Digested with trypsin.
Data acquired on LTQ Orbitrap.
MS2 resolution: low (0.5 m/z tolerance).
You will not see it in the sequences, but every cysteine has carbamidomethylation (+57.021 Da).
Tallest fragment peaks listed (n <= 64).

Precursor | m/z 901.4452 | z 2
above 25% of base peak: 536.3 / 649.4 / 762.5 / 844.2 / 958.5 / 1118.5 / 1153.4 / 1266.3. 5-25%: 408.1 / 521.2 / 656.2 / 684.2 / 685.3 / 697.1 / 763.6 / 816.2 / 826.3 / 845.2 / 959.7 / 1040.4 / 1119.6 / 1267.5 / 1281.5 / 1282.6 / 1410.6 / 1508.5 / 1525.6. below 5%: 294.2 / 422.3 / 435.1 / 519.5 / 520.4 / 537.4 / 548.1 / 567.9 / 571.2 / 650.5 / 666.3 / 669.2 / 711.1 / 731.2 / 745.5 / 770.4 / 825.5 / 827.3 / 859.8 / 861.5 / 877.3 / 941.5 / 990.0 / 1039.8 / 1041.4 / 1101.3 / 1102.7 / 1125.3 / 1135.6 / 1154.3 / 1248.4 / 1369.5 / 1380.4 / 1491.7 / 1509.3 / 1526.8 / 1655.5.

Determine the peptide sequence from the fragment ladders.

Since the precursor at m/z 901.4452 has charge 2+, its neutral mass is 1800.876 Da.

In the y series, reading runs from the C-terminus and begins at water plus a proton (19.018):
y2 294.2: +275.2 = a gap (could be C(+57.02) + D, or F + K/Q, or K/Q + M(+15.99), in either order)
y3 422.3: +128.1 = K/Q
y4 536.3: +114.0 = N
y5 649.4: +113.1 = L/I
y6 762.5: +113.1 = L/I
y7 861.5: +99.0 = V
y8 958.5: +97.0 = P
y9 1118.5: +160.0 = C(+57.02)
y10 1281.5: +163.0 = Y
y11 1410.6: +129.1 = E
y12 1525.6: +115.0 = D
From the last y ion to the whole peptide (MH+): 276.3 = a gap (could be E + F, or E + M(+15.99), or L/I + Y, in either order)

Stepping through the b ions from the N-terminus, beginning from a proton (1.007):
b 521.2: +520.2 = a gap, not read here
b 684.2: +163.0 = Y
b 844.2: +160.0 = C(+57.02)
b 1040.4: +196.2 = a gap (could be P + V, in either order)
b 1153.4: +113.0 = L/I
b 1266.3: +112.9 = L/I
b 1380.4: +114.1 = N
b 1655.5: +275.1 = a gap (could be C(+57.02) + D, or F + K/Q, or K/Q + M(+15.99), in either order)
MH+ minus water minus the last b ion: 128.4 = K/Q

Given the precursor mass, the b ion at 1655.5 and the y ion at 294.2 break bonds that are 146.8 apart: F

Together the steps give <276.3>DEYCPVLLN(K/Q)F(K/Q), with each open stretch written as its mass. Read L as L or I.

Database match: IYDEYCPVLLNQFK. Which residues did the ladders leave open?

276.3 = IY (calculated 276.147)
Whole peptide: calculated 1800.876 Da, measured 1800.876.

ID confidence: confident, 99%
Peak identities:
958.5: y8
1118.5: y9
762.5: y6
536.3: y4
649.4: y5
1266.3: b10
844.2: b6
1153.4: b9
1281.5: y10
1040.4: b8
1119.6: y9 M+1
1525.6: y12
684.2: b5
1267.5: b10 M+1
763.6: y6 M+1
826.3: b6-H2O
845.2: b6 M+1
816.2: a6
1282.6: y10 M+1
521.2: b4
656.2: a5
1410.6: y11
1154.3: b9 M+1
422.3: y3
1041.4: b8 M+1
537.4: y4 M+1
1655.5: b13
1491.7: b12-NH3
1380.4: b11
1248.4: b10-H2O
861.5: y7
650.5: y5 M+1
827.3: b6-H2O M+1
294.2: y2
1135.6: b9-H2O
666.3: b5-H2O